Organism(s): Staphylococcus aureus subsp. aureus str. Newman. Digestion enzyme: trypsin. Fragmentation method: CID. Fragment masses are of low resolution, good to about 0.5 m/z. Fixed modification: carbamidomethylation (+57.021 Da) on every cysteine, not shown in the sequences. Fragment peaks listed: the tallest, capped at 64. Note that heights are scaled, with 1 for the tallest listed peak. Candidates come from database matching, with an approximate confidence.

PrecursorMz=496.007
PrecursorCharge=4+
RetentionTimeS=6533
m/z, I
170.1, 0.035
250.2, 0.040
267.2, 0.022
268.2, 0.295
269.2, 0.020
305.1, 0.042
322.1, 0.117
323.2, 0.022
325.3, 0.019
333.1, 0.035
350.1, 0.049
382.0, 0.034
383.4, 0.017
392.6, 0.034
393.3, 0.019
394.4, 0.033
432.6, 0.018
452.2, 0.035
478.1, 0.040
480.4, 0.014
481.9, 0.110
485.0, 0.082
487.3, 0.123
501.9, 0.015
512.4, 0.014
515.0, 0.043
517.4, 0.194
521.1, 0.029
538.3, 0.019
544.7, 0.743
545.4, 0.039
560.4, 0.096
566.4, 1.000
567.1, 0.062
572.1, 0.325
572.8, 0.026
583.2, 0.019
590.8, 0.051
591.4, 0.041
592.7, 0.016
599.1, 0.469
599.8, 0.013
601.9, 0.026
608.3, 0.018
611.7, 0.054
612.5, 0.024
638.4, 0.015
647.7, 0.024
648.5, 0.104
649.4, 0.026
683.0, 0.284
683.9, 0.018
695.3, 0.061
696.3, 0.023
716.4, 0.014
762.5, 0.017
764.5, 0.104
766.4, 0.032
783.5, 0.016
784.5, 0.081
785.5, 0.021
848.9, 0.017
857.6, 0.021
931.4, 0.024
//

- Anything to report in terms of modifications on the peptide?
  Reportable modification: yes; a heavy SILAC label on K5 and a heavy SILAC label on K16.

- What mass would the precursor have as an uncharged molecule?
  The m/z less the proton mass (1.00728), all multiplied by 4, is 1979.999 Da.

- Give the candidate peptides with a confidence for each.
  WYAEK[+8.0142]DFASLLHEDLK[+8.0142] - 0.99

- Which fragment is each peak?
  268.2: y2, 481.9: y8²⁺, 517.4: y9²⁺, 590.8: y10²⁺, 648.5: y11²⁺, 599.1: y15³⁺, 350.1: b2, 572.1: b14³⁺, 250.2: y2-H2O, 784.5: b6-NH3, 931.4: b7-NH3, 322.1: a2, 544.7: y14³⁺ or b9-H2O²⁺, 785.5: b6-NH3+i

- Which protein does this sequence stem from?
  Small ribosomal subunit protein uS3 (rpsC, A6QJ86), residues 22 to 37.

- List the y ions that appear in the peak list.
  y2, y8, y9, y10, y11 and y15.

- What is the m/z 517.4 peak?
  You are looking at y9²⁺ at m/z 517.4, which corresponds to the last 9 residues (ASLLHEDLK), charge 2+.

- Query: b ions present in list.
  b2 and b14.